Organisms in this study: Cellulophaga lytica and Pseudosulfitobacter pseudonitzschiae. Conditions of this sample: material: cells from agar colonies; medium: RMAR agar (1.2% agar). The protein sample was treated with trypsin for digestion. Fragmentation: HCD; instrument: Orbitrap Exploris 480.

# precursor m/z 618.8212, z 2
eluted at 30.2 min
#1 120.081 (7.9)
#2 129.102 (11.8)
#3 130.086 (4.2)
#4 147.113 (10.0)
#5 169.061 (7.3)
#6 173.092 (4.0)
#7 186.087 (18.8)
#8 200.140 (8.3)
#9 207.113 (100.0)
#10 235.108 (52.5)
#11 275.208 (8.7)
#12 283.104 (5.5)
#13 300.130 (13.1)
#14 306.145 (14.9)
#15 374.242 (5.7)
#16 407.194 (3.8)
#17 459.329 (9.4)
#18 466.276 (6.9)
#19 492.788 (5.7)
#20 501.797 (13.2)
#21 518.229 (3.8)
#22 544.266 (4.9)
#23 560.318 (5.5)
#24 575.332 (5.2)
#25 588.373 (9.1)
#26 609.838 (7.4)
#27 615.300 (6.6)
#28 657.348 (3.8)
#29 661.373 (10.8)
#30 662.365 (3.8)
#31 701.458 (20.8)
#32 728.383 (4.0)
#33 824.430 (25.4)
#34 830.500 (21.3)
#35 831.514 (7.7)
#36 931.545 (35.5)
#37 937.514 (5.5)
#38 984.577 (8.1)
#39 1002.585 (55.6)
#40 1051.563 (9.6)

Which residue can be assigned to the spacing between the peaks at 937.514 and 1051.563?
Peak-to-peak difference 114.049; matches asparagine (N), residue mass 114.043.

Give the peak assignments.
147.113 y1 | 374.242 y3 | 560.318 y4 | 661.373 y5 | 824.430 y6 | 937.514 y7 | 1051.563 y8 | 186.087 b2 | 300.130 b3 | 129.102 y1-H2O | 130.086 y1-NH3 | 169.061 b2-NH3 | 283.104 b3-NH3

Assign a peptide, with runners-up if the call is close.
{"GQNIYTWNIK": "very strong"}
Another precursor seems to contribute: SFATELEALKK/2 at m/z 618.85, with 235.108 b2 | 275.208 y2 | 306.145 b3 | 407.194 b4 | 459.329 y4 | 588.373 y5 | 701.458 y6 | 830.500 y7 | 931.545 y8 | 1002.585 y9